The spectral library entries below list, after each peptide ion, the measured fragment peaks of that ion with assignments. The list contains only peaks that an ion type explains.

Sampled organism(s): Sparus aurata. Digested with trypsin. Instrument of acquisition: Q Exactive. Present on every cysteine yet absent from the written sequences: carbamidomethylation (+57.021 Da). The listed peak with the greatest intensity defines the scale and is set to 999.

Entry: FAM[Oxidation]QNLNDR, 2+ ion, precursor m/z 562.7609
84.045 389 [imm(Q-NH3)]
86.097 545 [imm(L/I)]
120.081 999 [imm(F)]
158.093 119 [y1-NH3]
175.119 409 [y1]
191.118 384 [a2]
219.113 199 [b2]
276.102 175 [int(M[Oxidation]Q)]
404.190 423 [y3]
453.708 130 [y7(2+)]
517.274 230 [y4]
530.763 175 [p-CH4SO(2+)]
631.315 472 [y5]
759.371 461 [y6]
Estimated probability: 0.99

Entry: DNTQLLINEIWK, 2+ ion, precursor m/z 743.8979
159.092 417 [imm(W)]
230.077 601 [b2]
333.193 999 [y2]
357.176 607 [int(INE)]
441.172 617 [b4-H2O]
689.360 909 [y5]
802.445 900 [y6]
915.527 579 [y7]
1028.606 504 [y8]
Estimated probability: 0.99